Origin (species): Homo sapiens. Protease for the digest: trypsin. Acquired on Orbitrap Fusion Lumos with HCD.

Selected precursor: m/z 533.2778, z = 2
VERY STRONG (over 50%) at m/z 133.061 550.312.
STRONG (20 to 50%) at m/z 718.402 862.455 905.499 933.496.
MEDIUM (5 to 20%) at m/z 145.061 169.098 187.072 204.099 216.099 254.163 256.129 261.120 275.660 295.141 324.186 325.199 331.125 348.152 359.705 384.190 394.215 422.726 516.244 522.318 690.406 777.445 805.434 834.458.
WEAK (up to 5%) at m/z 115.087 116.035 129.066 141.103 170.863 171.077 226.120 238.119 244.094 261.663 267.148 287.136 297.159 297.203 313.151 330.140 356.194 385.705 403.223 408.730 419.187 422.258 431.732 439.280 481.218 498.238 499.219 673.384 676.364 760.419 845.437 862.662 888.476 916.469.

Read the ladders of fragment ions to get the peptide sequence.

The precursor's neutral mass is 1064.541 Da, given m/z 533.2778 and charge 2+.

Take water plus a proton (19.018) as the start and read the y series from the C-terminus:
y1 133.061: +114.043 = N
y2 204.099: +71.038 = A
y3 261.120: +57.021 = G
y4 348.152: +87.032 = S
y5 419.187: +71.035 = A
y6 516.244: +97.057 = P
Spacing between the final y ion and MH+: 549.30 = a stretch of undetermined residues

b series, read from the N-terminus, beginning at a proton (1.007):
b2 254.163: +253.156 = maybe P + R; order not shown
b3 325.199: +71.036 = A
b5 550.312: +225.113 = maybe P + Q; order not shown
b7 718.402: +168.090 = maybe A + P; order not shown
b8 805.434: +87.032 = S
b9 862.455: +57.021 = G
b10 933.496: +71.041 = A
Difference between MH+ less water and the last b ion: 114.04 = N

Sequence with mass gaps: [253.156 Da]A[225.113 Da]PASGAN.

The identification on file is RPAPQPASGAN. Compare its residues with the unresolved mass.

RP accounts for the 253.156 gap (calc. 253.154).
PQ accounts for the 225.113 gap (calc. 225.111).
The peptide's calculated mass is 1064.536 Da.

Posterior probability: 99%
Annotated peaks: 133.061 y1, 550.312 b5, 905.499 a10, 862.455 b9, 933.496 b10, 718.402 b7, 690.406 a7, 204.099 y2, 522.318 a5, 805.434 b8, 324.186 b6^2+, 254.163 b2, 516.244 y6, 187.072 y2-NH3, 275.660 b5^2+, 325.199 b3, 216.099 internal ASG, 777.445 a8, 834.458 a9, 145.061 internal SG, 169.098 internal PA, 256.129 internal PAS, 359.705 b7^2+, 348.152 y4, 422.726 b9-H2O^2+, 261.120 y3, 394.215 b8-H2O^2+, 331.125 y4-NH3, 384.190 internal QPAS, 141.103 internal PA-CO, 238.119 internal PAS-H2O, 313.151 internal PASG, 499.219 y6-NH3, 226.120 internal PQ, 267.148 b5-NH3^2+, 431.732 b9^2+, 498.238 y6-H2O, 403.223 b8^2+, 845.437 b9-NH3, 297.159 internal APQ, 116.035 y1-NH3, 129.066 internal GA, 287.136 internal ASGA, 916.469 b10-NH3, 244.094 y3-NH3, 297.203 a3, 330.140 y4-H2O, 419.187 y5